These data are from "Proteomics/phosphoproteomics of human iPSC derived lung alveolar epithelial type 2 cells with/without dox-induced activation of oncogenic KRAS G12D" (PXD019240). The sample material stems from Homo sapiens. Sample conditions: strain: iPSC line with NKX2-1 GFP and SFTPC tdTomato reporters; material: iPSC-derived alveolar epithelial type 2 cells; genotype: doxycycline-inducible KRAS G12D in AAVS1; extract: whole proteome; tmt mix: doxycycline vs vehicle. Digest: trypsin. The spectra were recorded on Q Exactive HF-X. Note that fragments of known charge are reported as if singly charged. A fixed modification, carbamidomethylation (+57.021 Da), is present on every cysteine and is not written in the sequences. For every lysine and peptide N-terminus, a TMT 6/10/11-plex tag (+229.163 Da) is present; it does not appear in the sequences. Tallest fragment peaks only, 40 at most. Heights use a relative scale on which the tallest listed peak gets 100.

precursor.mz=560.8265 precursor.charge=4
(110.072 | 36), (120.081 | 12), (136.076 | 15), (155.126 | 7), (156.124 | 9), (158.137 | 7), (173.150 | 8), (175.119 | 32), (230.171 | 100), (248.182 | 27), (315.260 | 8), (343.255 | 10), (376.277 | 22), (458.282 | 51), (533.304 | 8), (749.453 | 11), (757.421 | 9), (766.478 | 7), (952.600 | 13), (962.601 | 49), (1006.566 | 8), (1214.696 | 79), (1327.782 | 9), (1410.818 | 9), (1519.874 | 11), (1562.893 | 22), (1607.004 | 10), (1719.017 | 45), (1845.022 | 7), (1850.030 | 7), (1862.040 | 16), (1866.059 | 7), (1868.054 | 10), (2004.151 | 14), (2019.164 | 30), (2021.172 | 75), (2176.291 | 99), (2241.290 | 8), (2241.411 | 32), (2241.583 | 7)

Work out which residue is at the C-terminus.
The residue is arginine (R).

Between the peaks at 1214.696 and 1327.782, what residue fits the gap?
The spacing comes out at 113.086. That corresponds to leucine or isoleucine (L/I), residue mass 113.084.

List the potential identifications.
LDHKFDLM(ox)YAKR
Chance of being right: 0.99

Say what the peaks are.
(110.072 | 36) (H immonium), (120.081 | 12) (F immonium), (136.076 | 15) (Y immonium), (155.126 | 7) (unknown), (156.124 | 9) (unknown), (158.137 | 7) (unknown), (173.150 | 8) (unknown), (175.119 | 32) (y1), (230.171 | 100) (cleaved tag), (248.182 | 27) (unknown), (315.260 | 8) (a1), (343.255 | 10) (b1), (376.277 | 22) (unknown), (458.282 | 51) (b2), (533.304 | 8) (unknown), (749.453 | 11) (y4-NH3), (757.421 | 9) (DHKF internal), (766.478 | 7) (y4), (952.600 | 13) (b4), (962.601 | 49) (y6-CH4SO), (1006.566 | 8) (unknown), (1214.696 | 79) (b6), (1327.782 | 9) (b7), (1410.818 | 9) (b8-CH4SO), (1519.874 | 11) (unknown), (1562.893 | 22) (unknown), (1607.004 | 10) (unknown), (1719.017 | 45) (y10-CH4SO), (1845.022 | 7) (unknown), (1850.030 | 7) (unknown), (1862.040 | 16) (unknown), (1866.059 | 7) (unknown), (1868.054 | 10) (unknown), (2004.151 | 14) (unknown), (2019.164 | 30) (unknown), (2021.172 | 75) (unknown), (2176.291 | 99) (unknown), (2241.290 | 8) (unknown), (2241.411 | 32) (unknown), (2241.583 | 7) (unknown)